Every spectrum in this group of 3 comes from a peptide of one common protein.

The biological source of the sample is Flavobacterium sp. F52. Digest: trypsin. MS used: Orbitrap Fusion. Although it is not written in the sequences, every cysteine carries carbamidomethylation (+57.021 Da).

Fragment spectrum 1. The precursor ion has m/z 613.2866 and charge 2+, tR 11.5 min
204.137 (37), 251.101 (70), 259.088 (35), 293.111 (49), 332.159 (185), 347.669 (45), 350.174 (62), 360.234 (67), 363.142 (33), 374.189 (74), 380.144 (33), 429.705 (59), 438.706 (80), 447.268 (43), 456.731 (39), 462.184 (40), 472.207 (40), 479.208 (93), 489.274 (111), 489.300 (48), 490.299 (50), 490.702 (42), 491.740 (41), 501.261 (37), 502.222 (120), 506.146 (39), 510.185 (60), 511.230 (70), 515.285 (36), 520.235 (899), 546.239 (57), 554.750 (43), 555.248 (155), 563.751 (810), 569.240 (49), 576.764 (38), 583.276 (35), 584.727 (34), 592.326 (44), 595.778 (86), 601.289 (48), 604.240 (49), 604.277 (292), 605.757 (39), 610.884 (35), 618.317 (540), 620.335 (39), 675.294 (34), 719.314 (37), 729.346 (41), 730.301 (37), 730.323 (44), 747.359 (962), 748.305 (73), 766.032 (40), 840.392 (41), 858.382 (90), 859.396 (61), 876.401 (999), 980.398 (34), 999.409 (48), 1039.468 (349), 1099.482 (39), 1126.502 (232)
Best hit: VSYEEEEGRK (prob. 0.99)
Fragment matches: internal-SY at 251.10, internal-YE at 293.11, b(3)-H2O+ at 332.16, b(3)+ at 350.17, y(3)+ at 360.23, y(6)++ at 374.19, internal-SYE at 380.14, y(7)-H2O++ at 429.71, y(7)++ at 438.71, b(4)+ at 479.21, y(4)+ at 489.27, y(8)-H2O++ at 511.23, y(8)++ at 520.24, y(9)-H2O++ at 554.75, y(9)-NH3++ at 555.25, y(9)++ at 563.75, y(5)-NH3+ at 601.29, precursor-H2O++ at 604.28, y(5)+ at 618.32, y(6)-H2O+ at 729.35, y(6)-NH3+ at 730.32, y(6)+ at 747.36, y(7)-H2O+ at 858.38, y(7)+ at 876.40, y(8)+ at 1039.47, y(9)+ at 1126.50

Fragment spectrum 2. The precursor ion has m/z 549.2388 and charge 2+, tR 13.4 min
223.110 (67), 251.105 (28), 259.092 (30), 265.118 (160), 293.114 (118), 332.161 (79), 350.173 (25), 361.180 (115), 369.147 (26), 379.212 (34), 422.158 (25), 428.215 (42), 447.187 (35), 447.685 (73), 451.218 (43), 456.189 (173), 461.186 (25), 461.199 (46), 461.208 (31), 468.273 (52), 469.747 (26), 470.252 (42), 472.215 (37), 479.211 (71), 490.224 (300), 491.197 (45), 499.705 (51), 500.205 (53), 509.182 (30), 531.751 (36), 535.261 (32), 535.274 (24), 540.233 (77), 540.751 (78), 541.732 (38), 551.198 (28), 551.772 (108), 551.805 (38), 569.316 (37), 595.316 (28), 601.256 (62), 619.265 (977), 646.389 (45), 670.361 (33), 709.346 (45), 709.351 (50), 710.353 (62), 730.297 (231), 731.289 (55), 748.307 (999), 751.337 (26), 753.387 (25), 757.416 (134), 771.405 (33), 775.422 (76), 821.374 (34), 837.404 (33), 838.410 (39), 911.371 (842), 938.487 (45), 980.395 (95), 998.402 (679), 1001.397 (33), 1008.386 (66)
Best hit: VSYEEEEGR (prob. 0.99)
Fragment matches: internal-EE at 259.09, internal-YE-CO at 265.12, internal-YE at 293.11, b(3)-H2O+ at 332.16, b(3)+ at 350.17, y(3)+ at 361.18, y(7)-H2O++ at 447.19, a(4)+ at 451.22, y(7)++ at 456.19, b(4)-H2O+ at 461.20, y(4)-H2O+ at 472.22, b(4)+ at 479.21, y(4)+ at 490.22, y(8)++ at 499.71, y(8)++ M+1 at 500.21, internal-SYEE at 509.18, precursor-H2O++ at 540.23, internal-YEEE at 551.20, y(5)-H2O+ at 601.26, y(5)+ at 619.27, y(6)-H2O+ at 730.30, y(6)+ at 748.31, y(7)+ at 911.37, y(8)-H2O+ at 980.40, y(8)+ at 998.40

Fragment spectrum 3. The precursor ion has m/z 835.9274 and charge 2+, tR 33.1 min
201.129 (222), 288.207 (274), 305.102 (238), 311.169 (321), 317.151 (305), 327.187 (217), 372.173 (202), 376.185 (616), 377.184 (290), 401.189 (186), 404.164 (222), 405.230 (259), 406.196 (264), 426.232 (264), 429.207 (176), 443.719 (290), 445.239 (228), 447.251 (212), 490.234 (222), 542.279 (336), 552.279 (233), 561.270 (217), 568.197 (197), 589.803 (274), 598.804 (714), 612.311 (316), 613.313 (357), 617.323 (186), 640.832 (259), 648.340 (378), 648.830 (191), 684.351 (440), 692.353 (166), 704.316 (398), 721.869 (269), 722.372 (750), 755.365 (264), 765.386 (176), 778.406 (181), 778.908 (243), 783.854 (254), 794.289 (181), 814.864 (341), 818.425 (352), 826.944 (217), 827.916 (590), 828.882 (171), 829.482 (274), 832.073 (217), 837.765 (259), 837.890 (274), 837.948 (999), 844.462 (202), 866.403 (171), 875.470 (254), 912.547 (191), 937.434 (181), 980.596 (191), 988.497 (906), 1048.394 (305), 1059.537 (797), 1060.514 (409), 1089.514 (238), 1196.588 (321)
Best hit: DIFVHASGINAEELR (prob. 0.99)
Fragment matches: y(2)+ at 288.21, internal-EEL at 372.17, b(3)+ at 376.19, y(11)-H2O++ at 589.80, y(11)++ at 598.80, b(5)+ at 612.31, y(5)+ at 617.32, y(12)++ at 648.34, y(13)++ at 721.87, y(14)++ at 778.41, y(14)++ M+1 at 778.91, y(7)+ at 844.46, y(9)+ at 988.50, y(10)+ at 1059.54, y(11)+ at 1196.59

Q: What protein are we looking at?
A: Cold shock protein CspA (cspV, A0A1G5BH31, Flavobacterium anhuiense).

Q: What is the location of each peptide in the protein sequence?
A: DIFVHASGINAEELR (26-40), VSYEEEEGR (45-53), VSYEEEEGRK (45-54).

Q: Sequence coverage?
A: 25 of 64 residues; coverage 39%.